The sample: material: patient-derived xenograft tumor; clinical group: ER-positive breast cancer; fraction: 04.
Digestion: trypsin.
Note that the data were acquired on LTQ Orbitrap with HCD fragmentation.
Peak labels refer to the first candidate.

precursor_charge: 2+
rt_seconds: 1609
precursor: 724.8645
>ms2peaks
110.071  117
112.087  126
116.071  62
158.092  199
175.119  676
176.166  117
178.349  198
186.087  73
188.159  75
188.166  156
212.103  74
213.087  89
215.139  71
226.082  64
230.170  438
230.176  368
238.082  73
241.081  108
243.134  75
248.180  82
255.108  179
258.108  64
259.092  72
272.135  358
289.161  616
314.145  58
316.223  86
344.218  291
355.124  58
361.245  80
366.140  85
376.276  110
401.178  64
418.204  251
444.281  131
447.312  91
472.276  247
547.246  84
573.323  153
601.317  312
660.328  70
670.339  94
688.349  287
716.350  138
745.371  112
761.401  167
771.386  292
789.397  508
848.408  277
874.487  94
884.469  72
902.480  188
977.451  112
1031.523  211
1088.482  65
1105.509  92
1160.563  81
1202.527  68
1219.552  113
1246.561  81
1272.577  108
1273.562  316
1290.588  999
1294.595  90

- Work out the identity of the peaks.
  y1 at 175.12 | y2 at 289.16 | b5 at 789.40 | tag ion at 230.17 | y2-17 at 272.14 | b3 at 601.32 | b5-18 at 771.39 | b1 at 344.22 | b4 at 688.35 | y7 at 848.41 | y3 at 418.20 | b2 at 472.28 | b7 at 1031.52 | y1-17 at 158.09 | b6 at 902.48 | a5 at 761.40 | a3 at 573.32 | p-17^2 at 716.35 | a2 at 444.28 | immonium R-17 at 112.09 | y8 at 977.45 | internal EE-18 at 241.08 | b4-18 at 670.34 | a6 at 874.49 | y9 at 1105.51 | a1 at 316.22 | y4 at 547.25 | b8 at 1160.56 | internal LE at 243.13 | internal EE at 259.09 | b6-18 at 884.47 | internal TL at 215.14 | y5 at 660.33 | y9-17 at 1088.48 | internal QE at 258.11 | y3-17 at 401.18

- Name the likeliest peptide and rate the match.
  * [TMT6plex]-NQESTLEENR, 99%

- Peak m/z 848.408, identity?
  m/z: 848.408 | Ion: y7 | Description: the last 7 residues (STLEENR), charge 1+